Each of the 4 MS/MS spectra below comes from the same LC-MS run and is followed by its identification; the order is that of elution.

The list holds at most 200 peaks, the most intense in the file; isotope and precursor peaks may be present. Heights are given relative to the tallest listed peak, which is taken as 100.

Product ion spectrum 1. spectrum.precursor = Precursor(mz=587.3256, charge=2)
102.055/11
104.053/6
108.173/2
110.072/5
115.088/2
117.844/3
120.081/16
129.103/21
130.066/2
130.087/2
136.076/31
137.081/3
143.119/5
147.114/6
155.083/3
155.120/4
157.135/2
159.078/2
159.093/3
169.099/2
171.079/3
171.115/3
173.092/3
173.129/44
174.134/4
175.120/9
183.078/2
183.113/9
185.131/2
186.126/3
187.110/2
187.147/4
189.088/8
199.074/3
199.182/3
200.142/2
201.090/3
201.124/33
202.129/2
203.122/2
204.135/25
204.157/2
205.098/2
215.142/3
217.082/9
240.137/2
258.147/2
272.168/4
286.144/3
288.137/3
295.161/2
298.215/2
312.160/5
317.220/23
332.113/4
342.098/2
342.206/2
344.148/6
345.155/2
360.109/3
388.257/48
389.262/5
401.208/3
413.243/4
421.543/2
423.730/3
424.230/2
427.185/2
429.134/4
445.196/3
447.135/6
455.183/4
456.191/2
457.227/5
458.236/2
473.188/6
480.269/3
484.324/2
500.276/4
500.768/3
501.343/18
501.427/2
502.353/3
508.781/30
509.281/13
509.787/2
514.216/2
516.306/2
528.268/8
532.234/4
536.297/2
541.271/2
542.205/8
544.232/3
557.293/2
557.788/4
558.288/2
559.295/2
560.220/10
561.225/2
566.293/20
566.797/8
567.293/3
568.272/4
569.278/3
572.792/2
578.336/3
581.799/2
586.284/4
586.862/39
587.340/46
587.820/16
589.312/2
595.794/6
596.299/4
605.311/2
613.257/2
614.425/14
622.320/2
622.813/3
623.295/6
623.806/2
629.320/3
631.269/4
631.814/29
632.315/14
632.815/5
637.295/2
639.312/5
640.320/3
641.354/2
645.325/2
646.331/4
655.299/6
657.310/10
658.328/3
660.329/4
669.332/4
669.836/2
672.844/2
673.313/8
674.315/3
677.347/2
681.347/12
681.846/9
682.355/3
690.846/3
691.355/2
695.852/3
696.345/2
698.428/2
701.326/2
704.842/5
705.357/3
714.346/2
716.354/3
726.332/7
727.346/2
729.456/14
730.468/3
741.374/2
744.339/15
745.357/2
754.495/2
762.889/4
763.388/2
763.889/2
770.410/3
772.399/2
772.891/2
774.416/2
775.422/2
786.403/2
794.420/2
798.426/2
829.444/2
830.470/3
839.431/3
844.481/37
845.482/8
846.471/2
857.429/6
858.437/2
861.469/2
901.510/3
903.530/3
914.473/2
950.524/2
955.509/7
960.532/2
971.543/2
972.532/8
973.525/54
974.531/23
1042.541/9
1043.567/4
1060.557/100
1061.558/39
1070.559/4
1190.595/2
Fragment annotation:
102.055 → imm E
129.103 → y1-H2O
130.087 → y1-NH3
143.119 → internal LG-CO
147.114 → y1
157.135 → internal IA-CO
171.115 → internal LG
173.129 → a2
174.134 → a2 iso1
183.113 → b2-H2O
185.131 → internal IA
186.126 → y2-H2O
187.110 → y2-NH3
189.088 → internal SE-CO
199.074 → internal SE-H2O
201.124 → b2
202.129 → b2 iso1
204.135 → y2
217.082 → internal SE
298.215 → internal LIA
312.160 → b3-H2O
317.220 → y3
332.113 → internal SED
342.206 → internal DLI
344.148 → internal DDL
388.257 → y4
389.262 → y4 iso1
413.243 → internal DLIA
427.185 → b4-H2O
445.196 → b4
447.135 → internal SEDD
473.188 → internal EDDL
501.343 → y5
560.220 → b5
561.225 → b5 iso1
614.425 → y6
655.299 → b6-H2O
673.313 → b6
674.315 → b6 iso1
729.456 → y7
844.481 → y8
845.482 → y8 iso1
857.429 → b8
858.437 → b8 iso1
955.509 → y9-H2O
973.525 → y9
974.531 → y9 iso1
1042.541 → y10-H2O
1060.557 → y10
1061.558 → y10 iso1
Top candidate: ISEDDLIALGK (99%)
Molecular formula: C51H88N12O19
Measured neutral mass: 1172.637 Da
Residues the ladder does not order: none

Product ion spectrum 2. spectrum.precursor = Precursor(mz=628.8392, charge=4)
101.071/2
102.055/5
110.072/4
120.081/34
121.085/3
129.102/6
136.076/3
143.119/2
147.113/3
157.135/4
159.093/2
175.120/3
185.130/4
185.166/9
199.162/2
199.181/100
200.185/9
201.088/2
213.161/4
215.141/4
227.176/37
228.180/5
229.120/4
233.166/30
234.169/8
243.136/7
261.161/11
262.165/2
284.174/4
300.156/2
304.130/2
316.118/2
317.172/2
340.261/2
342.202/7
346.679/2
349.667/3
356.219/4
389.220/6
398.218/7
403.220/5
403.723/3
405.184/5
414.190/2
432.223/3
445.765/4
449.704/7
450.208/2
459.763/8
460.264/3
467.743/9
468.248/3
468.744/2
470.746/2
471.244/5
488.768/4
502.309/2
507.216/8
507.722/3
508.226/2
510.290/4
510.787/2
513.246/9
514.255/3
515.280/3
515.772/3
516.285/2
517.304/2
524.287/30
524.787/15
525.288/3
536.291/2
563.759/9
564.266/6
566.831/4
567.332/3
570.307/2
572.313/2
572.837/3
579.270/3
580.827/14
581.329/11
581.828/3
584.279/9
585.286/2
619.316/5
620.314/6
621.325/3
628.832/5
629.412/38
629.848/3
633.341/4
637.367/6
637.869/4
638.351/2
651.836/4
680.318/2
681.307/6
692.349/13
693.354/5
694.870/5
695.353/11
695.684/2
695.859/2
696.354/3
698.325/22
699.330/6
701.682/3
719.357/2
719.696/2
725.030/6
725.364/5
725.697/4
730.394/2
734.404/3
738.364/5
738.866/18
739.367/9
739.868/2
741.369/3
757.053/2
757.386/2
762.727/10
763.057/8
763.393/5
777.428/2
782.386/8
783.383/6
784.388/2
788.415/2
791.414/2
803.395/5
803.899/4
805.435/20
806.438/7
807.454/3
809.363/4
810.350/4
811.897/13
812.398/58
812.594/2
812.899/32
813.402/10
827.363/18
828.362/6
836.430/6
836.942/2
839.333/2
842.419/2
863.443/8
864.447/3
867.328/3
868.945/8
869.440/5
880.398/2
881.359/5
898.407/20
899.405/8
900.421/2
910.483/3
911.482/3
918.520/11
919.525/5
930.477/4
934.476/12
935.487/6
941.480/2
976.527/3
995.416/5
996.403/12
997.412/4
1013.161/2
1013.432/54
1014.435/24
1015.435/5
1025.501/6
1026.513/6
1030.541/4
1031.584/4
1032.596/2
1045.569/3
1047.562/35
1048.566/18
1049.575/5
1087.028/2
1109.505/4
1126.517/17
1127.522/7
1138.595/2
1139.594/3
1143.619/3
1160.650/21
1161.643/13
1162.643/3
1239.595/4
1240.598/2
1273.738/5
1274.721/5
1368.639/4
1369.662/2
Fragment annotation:
101.071 → imm Q
102.055 → imm E
110.072 → imm H
129.102 → y1-H2O
147.113 → y1
157.135 → internal IA-CO
185.130 → internal IA
199.181 → a2
200.185 → a2 iso1
201.088 → internal AE
215.141 → internal LE-CO
227.176 → b2
228.180 → b2 iso1
229.120 → internal ID
243.136 → internal LE
284.174 → y2
300.156 → internal IDA
316.118 → internal DAE
340.261 → b3
342.202 → internal LID
349.667 → y6++
356.219 → internal ILE
398.218 → y3
405.184 → y7-H2O++
414.190 → y7++
449.704 → y8++
450.208 → y8++ iso1
459.763 → b8++
460.264 → b8++ iso1
471.244 → internal ELID
507.216 → y9++
507.722 → y9++ iso1
508.226 → internal NQHQ
513.246 → y4
563.759 → y10++
564.266 → y10++ iso1
572.837 → b10++
584.279 → y5
585.286 → y5 iso1
620.314 → y11++
637.367 → b11++
637.869 → b11++ iso1
680.318 → y6-H2O
681.307 → y6-NH3
698.325 → y6
699.330 → y6 iso1
725.030 → y19+++
725.364 → y19+++ iso1
725.697 → y19+++ iso2
741.369 → y13++
762.727 → y20+++
763.057 → y20+++ iso1
763.393 → y20+++ iso2
809.363 → y7-H2O
810.350 → y7-NH3
827.363 → y7
828.362 → y7 iso1
880.398 → y8-H2O
881.359 → y8-NH3
898.407 → y8
899.405 → y8 iso1
918.520 → b8
919.525 → b8 iso1
930.477 → y16++
995.416 → y9-H2O
996.403 → y9-NH3
997.412 → y9-NH3 iso1
1013.432 → y9
1014.435 → y9 iso1
1015.435 → y9 iso2
1031.584 → b9
1032.596 → b9 iso1
1087.028 → y19++
1109.505 → y10-NH3
1126.517 → y10
1127.522 → y10 iso1
1239.595 → y11
1240.598 → y11 iso1
1273.738 → b11
1368.639 → y12
Top candidate: LIIANQHQILELIDAENADNHK (99%)
Molecular formula: C109H178N32O36
Measured neutral mass: 2511.328 Da
Residues the ladder does not order: A4-Q6, H7-Q8
Apparently also in the isolation window: FLFSSYLDKYSTQQR, charge 3, m/z 628.32; its peaks: y1 175.120, b2 261.161, y5 619.316, y6 782.386, y7 910.483, y8 1025.501, y9 1138.595

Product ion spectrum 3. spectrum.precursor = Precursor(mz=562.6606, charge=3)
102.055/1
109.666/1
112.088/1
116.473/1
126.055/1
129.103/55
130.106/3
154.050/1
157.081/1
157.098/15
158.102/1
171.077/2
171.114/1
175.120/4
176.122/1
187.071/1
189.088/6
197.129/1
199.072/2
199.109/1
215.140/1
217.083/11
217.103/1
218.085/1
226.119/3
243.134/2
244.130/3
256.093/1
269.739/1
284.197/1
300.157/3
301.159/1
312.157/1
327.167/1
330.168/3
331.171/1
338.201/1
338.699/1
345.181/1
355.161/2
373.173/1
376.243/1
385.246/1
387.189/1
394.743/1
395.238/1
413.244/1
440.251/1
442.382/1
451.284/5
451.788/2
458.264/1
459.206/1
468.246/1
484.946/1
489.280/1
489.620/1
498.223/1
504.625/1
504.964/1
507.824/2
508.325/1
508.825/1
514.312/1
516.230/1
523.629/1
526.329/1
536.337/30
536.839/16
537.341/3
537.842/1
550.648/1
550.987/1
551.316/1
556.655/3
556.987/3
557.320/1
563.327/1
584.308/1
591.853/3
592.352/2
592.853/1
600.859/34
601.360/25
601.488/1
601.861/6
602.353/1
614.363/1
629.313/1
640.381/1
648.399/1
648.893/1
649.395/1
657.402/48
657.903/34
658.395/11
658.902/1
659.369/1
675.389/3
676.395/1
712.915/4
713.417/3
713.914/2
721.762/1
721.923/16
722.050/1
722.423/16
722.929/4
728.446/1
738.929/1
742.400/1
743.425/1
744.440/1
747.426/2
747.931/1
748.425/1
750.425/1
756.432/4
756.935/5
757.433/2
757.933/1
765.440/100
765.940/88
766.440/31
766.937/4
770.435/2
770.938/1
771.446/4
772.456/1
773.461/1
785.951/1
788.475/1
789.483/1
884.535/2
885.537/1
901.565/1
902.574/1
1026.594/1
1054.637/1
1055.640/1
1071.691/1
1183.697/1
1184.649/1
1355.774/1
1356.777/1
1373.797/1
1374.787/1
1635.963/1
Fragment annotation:
102.055 → imm E
112.088 → imm R-NH3
129.103 → a2
130.106 → a2 iso1
157.098 → b2
158.102 → b2 iso1
171.114 → internal GL
175.120 → y1
176.122 → y1 iso1
187.071 → internal EG
189.088 → internal SE-CO
199.072 → internal SE-H2O
215.140 → internal EL-CO
217.083 → internal SE
218.085 → internal SE iso1
226.119 → b3-H2O
243.134 → internal EL
244.130 → b3
284.197 → internal GLL
300.157 → internal LEG
301.159 → internal LEG iso1
312.157 → internal SEL-H2O
330.168 → internal SEL
331.171 → internal SEL iso1
338.201 → y6++
338.699 → y6++ iso1
345.181 → a4
355.161 → b4-H2O
373.173 → b4
394.743 → y7++
413.244 → internal LEGL
451.284 → y8++
451.788 → y8++ iso1
468.246 → b5-H2O
507.824 → y9++
508.325 → y9++ iso1
508.825 → y9++ iso2
514.312 → y4-NH3
536.337 → y10++
536.839 → y10++ iso1
537.341 → y10++ iso2
537.842 → y10++ iso3
556.655 → prec-H2O+++
556.987 → prec-H2O+++ iso1
557.320 → prec-H2O+++ iso2
591.853 → y11-H2O++
592.352 → y11-H2O++ iso1
592.853 → y11-H2O++ iso2
600.859 → y11++
601.360 → y11++ iso1
601.861 → y11++ iso2
648.399 → y12-H2O++
648.893 → y12-NH3++
649.395 → y12-NH3++ iso1
657.402 → y12++
657.903 → y12++ iso1
675.389 → y6
676.395 → y6 iso1
712.915 → y13-H2O++
713.417 → y13-H2O++ iso1
713.914 → y13-H2O++ iso2
721.923 → y13++
722.423 → y13++ iso1
722.929 → y13++ iso2
747.426 → b15-H2O++
747.931 → b15-H2O++ iso1
756.432 → b15++
756.935 → b15++ iso1
757.433 → b15++ iso2
757.933 → b15++ iso3
765.440 → y14++
765.940 → y14++ iso1
766.440 → y14++ iso2
766.937 → y14++ iso3
771.446 → y7-NH3
772.456 → y7-NH3 iso1
773.461 → y7-NH3 iso2
788.475 → y7
789.483 → y7 iso1
884.535 → y8-NH3
885.537 → y8-NH3 iso1
901.565 → y8
902.574 → y8 iso1
1054.637 → y10-NH3
1055.640 → y10-NH3 iso1
Top candidate: GVSELEGLLLGSVTRR (99%)
Molecular formula: C72H128N22O24
Measured neutral mass: 1684.960 Da
Residues the ladder does not order: G1-V2, G11-R15

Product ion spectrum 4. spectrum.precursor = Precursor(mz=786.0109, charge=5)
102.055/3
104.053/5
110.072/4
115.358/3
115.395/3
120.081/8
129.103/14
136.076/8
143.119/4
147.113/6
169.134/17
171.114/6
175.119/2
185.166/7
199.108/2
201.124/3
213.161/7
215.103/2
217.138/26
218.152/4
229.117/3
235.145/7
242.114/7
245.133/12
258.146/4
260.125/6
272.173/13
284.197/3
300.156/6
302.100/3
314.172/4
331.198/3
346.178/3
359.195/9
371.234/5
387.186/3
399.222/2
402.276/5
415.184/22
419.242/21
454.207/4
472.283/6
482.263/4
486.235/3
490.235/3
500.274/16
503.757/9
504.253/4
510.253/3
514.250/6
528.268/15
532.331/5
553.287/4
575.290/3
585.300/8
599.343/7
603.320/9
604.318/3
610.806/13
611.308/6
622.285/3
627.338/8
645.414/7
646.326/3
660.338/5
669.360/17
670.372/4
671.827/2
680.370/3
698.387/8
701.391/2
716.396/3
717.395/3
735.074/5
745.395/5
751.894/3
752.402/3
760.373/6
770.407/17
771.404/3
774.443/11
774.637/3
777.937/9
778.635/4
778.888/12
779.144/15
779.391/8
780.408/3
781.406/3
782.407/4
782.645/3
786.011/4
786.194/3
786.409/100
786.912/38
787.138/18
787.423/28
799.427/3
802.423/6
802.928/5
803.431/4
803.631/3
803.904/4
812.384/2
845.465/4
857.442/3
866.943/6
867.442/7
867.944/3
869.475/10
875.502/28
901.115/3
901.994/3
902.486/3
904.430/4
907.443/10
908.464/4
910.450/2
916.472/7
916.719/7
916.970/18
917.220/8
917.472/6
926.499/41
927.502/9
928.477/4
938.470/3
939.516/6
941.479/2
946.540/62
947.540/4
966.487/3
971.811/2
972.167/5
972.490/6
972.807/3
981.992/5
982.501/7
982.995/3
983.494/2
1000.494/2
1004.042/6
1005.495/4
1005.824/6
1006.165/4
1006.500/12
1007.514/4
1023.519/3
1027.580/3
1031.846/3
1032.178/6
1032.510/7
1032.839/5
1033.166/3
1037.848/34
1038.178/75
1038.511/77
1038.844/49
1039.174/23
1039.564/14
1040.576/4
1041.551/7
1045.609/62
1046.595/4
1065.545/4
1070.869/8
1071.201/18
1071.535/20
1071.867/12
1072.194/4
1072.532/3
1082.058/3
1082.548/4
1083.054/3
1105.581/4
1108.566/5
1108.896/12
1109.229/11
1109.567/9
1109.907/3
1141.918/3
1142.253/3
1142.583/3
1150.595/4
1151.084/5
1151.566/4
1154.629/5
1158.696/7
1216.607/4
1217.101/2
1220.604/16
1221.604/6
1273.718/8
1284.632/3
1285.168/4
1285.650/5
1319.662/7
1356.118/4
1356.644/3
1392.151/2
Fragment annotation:
102.055 → imm E
104.053 → imm M
110.072 → imm H
129.103 → y1-H2O
147.113 → y1
201.124 → y2-NH3
217.138 → a2
218.152 → y2
245.133 → b2
346.178 → b3
402.276 → y4
486.235 → b5-H2O
500.274 → y5-NH3
585.300 → b6-H2O
603.320 → b6
698.387 → b7-H2O
716.396 → b7
717.395 → b7 iso1
751.894 → y14++
752.402 → y14++ iso1
782.407 → prec-H2O^5
786.011 → prec^5
802.423 → y15++
802.928 → y15++ iso1
803.431 → y15++ iso2
866.943 → y16++
867.442 → y16++ iso1
867.944 → y16++ iso2
916.472 → y17++
916.970 → b17-H2O++
917.472 → b17-H2O++ iso1
928.477 → b26+++
971.811 → y26+++
981.992 → y18++
982.501 → b18++
982.995 → b18++ iso1
983.494 → b18++ iso2
1005.495 → y27+++
1005.824 → y27+++ iso1
1006.165 → y27+++ iso2
1006.500 → y27+++ iso3
1037.848 → y28+++
1038.178 → y28+++ iso1
1038.511 → y28+++ iso2
1038.844 → y28+++ iso3
1070.869 → y29+++
1071.201 → y29+++ iso1
1071.535 → y29+++ iso2
1071.867 → y29+++ iso3
1082.058 → y20++
1108.566 → y30+++
1108.896 → y30+++ iso1
1109.229 → y30+++ iso2
1109.567 → y30+++ iso3
1150.595 → y21++
1284.632 → b24++
Top candidate: IMTSAVIVPTTLMHMHSIMVETSGTNRDEIIDALAK (90%)
Molecular formula: C168H285N45O54S4
Measured neutral mass: 3925.018 Da
Residues the ladder does not order: I1-M2, S4-V6, T11-M15, S17-I18, S23-G24, T25-N26, R27-D32, A33-L34
Apparently also in the isolation window: LGEDIVATELLFPR, charge 2, m/z 786.94; its peaks: b2 171.114, y1 175.119, y2 272.173, b3 300.156, b4 415.184, y3 419.242, b5 528.268, b6 627.338, y5 645.414, b8 799.427, y7 875.502, y8 946.540, b10 1041.551, y9 1045.609, b11 1154.629, y10 1158.696, y11 1273.718

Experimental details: Organisms in this study: Nitratidesulfovibrio vulgaris str. Hildenborough and Methanococcus maripaludis S2. Peptides were produced with trypsin as the protease. Recorded with HCD fragmentation (instrument: Orbitrap Exploris 480).